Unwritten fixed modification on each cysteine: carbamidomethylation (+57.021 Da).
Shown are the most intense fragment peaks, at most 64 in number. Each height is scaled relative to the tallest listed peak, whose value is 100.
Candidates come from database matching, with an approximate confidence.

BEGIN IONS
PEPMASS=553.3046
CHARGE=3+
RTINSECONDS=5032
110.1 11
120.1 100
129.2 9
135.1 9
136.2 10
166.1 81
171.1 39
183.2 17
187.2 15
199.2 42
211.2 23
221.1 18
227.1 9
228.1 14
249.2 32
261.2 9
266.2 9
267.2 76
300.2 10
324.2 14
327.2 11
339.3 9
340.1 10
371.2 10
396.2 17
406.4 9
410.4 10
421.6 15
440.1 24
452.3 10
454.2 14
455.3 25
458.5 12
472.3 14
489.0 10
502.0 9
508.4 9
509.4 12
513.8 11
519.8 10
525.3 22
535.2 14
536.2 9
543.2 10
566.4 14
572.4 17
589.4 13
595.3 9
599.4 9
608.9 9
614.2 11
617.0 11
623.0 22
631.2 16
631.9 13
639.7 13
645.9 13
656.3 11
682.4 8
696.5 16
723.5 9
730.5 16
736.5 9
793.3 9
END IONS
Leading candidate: TPTGDAIHKPLIFTF
Confidence: secure
Molecular formula: C79H120N18O21
Error: +2.7 ppm
Explained intensity: 48%
Cleavages seen: 10 of 14
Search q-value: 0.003
Precursor neutral mass: 1656.892 Da
Termini: one end was not made by the enzyme
Residues whose order the peaks leave open: T1-P2, G4-D5, K9-L11
Explained peaks: 110.1 -> imm(H), 120.1 -> imm(F), 166.1 -> y1, 171.1 -> a2, 199.2 -> b2, 249.2 -> y2-H2O, 267.2 -> y2, 300.2 -> b3, 472.3 -> b5, 502.0 -> y8^2+, 525.3 -> b6-H2O, 543.2 -> b6, 566.4 -> b11^2+, 623.0 -> b12^2+, 656.3 -> b7, 696.5 -> b13^2+, 730.5 -> y13^2+, 793.3 -> b8

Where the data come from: The sample material stems from Salmonella phage SPN3US. Recorded for this sample: material: cells; medium: M9CA medium with glucose. The protease used was trypsin. Acquisition instrument: Orbitrap Fusion Lumos. Low-resolution MS/MS; allow 0.5 m/z on fragment masses.